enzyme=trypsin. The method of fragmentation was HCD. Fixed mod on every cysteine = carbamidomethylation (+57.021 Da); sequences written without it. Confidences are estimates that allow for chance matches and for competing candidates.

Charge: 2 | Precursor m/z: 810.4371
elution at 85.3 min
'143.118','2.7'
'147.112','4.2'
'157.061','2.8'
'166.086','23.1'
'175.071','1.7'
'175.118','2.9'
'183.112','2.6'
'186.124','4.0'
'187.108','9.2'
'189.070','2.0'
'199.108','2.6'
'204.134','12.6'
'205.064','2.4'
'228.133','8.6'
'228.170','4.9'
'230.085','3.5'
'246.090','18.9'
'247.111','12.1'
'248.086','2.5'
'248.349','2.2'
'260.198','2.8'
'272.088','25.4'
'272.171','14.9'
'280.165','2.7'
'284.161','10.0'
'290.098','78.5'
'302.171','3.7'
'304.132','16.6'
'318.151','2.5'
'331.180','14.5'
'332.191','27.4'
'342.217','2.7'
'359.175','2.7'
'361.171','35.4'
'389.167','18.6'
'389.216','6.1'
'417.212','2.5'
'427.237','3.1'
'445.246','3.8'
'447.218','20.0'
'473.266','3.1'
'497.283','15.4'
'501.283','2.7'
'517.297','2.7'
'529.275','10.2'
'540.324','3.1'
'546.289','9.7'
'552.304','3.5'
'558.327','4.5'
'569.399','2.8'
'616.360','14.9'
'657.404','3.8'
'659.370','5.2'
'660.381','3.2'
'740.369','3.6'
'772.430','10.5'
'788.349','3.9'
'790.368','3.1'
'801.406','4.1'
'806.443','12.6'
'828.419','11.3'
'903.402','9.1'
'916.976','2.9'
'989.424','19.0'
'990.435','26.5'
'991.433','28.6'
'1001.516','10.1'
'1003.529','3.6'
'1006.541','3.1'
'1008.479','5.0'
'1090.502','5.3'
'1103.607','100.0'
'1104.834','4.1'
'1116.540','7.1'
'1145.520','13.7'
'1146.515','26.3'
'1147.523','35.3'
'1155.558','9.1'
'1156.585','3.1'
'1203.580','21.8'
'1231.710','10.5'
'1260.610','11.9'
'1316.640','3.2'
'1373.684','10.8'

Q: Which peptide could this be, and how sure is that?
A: SSDVKPTVFLVDGAGK (confidence 0.99)

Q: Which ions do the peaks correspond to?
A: 1103.607 = y11, 290.098 = b3, 361.171 = a4, 332.191 = y4, 272.088 = b3-H2O, 447.218 = y5, 389.167 = b4, 616.360 = y12 2+, 806.443 = y8, 204.134 = y2, 1231.710 = y12, 529.275 = b10-NH3 2+, 546.289 = y6, 187.108 = y2-NH3, 659.370 = y7, 228.170 = internal VK, 558.327 = internal PTVFL, 147.112 = y1, 186.124 = y2-H2O, 445.246 = internal PTVF, 552.304 = y11 2+, 1006.541 = y10, 157.061 = b2-H2O, 199.108 = internal PT, 175.071 = b2
Likely interfering peptide: MGGLLGVSNGSDQEPR (2+, m/z 808.89): 175.118 = y1, 189.070 = b2, 246.090 = b3, 272.171 = y2, 359.175 = b4, 788.349 = y7, 989.424 = y9, 1145.520 = y11